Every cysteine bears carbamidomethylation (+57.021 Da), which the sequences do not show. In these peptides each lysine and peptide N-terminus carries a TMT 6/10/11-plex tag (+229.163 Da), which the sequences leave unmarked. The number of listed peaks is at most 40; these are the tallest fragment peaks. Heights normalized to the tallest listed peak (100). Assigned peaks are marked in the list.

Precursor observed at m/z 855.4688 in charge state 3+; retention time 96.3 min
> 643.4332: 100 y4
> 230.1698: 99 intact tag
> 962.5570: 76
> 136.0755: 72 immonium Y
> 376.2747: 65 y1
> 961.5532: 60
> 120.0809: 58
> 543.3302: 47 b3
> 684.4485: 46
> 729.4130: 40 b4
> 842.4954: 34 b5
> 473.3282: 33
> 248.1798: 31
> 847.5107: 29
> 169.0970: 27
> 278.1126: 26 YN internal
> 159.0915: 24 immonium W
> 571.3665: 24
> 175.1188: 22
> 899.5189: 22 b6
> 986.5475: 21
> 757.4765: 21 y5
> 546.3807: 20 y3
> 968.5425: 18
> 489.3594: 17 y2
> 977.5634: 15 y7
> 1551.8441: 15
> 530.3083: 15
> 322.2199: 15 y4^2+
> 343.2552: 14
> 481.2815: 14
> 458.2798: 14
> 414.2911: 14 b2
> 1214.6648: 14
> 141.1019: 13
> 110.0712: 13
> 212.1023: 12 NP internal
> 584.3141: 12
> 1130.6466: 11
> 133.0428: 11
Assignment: ALEWLGGIDTGGSTGYNPGLK (prob. 90%)
Modified residues: only the fixed ones
Error: +6.1 ppm
Share of listed intensity explained: 52%
Bond coverage: 11 of 20
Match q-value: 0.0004
From protein: Ig-like domain-containing protein (A0AAA9SP68)
Location: 44-64
Species: Bos taurus
Measured neutral mass: 2563.385 Da
Order not fixed by the main ion series: A1-L2, G7-T14, G15-Y16

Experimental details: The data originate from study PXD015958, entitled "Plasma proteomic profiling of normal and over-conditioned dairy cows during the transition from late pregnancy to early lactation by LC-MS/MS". Sample species: Bos taurus. Sample details: strain: Holstein; material: blood plasma. The digestion used trypsin. The mass spectrometer used for acquisition was Q Exactive Plus.